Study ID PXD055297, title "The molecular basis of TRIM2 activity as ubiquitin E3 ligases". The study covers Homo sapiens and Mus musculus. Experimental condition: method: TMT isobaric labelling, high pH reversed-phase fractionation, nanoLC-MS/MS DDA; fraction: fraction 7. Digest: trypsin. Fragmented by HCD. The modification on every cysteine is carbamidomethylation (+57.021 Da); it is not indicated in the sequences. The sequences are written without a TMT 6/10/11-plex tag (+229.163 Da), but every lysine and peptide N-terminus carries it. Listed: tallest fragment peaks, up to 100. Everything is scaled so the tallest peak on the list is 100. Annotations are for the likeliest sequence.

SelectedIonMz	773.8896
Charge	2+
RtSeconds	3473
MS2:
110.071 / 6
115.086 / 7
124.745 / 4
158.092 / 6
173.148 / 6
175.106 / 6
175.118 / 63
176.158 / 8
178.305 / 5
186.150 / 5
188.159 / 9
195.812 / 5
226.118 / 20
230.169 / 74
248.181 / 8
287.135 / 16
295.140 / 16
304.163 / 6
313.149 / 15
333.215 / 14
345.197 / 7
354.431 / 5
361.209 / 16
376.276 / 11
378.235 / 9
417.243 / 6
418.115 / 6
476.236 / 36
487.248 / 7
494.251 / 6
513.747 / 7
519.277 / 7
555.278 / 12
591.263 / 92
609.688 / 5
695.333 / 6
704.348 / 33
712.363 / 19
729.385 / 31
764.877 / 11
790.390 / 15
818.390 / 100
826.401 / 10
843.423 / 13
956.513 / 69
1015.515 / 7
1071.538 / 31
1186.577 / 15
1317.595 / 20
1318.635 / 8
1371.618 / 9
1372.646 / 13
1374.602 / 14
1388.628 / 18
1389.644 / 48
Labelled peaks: 818.390 -> b5; 591.263 -> b3; 230.169 -> tag ion; 956.513 -> y8; 175.118 -> y1; 476.236 -> b2; 704.348 -> b4; 1071.538 -> y9; 729.385 -> y6; 226.118 -> int PQ; 712.363 -> y6-NH3; 287.135 -> y2-NH3; 361.209 -> b1; 295.140 -> int PQS-H2O; 790.390 -> a5; 1186.577 -> y10; 313.149 -> int PQS; 333.215 -> a1; 1372.646 -> b10; 843.423 -> y7; 555.278 -> int PQSLE; 764.877 -> precursor-H2O(2+); 826.401 -> y7-NH3; 487.248 -> y4-NH3; 417.243 -> y3; 304.163 -> y2; 158.092 -> y1-NH3
Best match: MDDLNPQSLER
Chance of being right: 99%
Alternative assignments: n/a
Molecular formula: C61[13C]4H108N17[15N]O23S
Monoisotopic mass: 1545.7660 Da
Error: -0.9 ppm
Intensity explained: 74%
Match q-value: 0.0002
Organism: Mus musculus